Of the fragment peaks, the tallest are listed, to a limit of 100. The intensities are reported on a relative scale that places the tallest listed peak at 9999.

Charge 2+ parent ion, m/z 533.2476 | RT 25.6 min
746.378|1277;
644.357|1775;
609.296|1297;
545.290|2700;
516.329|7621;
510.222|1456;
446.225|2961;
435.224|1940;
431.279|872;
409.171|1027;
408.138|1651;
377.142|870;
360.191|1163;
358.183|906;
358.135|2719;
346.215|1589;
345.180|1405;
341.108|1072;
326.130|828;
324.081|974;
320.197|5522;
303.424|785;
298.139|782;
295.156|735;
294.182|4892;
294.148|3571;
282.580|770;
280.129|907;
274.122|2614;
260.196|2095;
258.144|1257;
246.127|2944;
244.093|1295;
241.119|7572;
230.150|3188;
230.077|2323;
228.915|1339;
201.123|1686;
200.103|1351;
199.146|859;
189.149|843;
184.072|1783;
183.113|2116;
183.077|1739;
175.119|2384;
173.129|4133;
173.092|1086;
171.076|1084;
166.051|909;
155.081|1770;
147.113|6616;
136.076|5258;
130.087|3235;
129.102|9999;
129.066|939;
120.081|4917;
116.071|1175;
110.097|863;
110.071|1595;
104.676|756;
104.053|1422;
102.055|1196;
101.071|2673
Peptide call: NDQVVTDM[+15.9949]K
Probability: 0.99
PTMs: oxidation on M8; Molecular formula: C42H72N12O18S; Error: -0.2 ppm; Intensity explained: 34%; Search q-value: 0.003; Precursor neutral mass: 1064.481 Da
Ion assignments: 147.11 y1 +K, 294.15 y2 +M[+15.9949], 409.17 y3 +D, 510.22 y4 +T, 609.30 y5 +V, 230.08 b2 +ND, 358.14 b3 +Q, 129.10 y1-H2O, 130.09 y1-NH3, 230.15 y2-CH4SO, 446.23 y4-CH4SO, 545.29 y5-CH4SO, 644.36 y6-CH4SO, 341.11 b3-NH3, 101.07 immonium Q, 104.05 immonium M

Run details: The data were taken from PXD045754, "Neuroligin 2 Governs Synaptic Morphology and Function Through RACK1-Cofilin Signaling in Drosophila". Sampled organism(s): Drosophila melanogaster. Sample conditions: extract: affinity pull-down. Digestion was done with trypsin. Spectra from Q Exactive, fragmentation method HCD.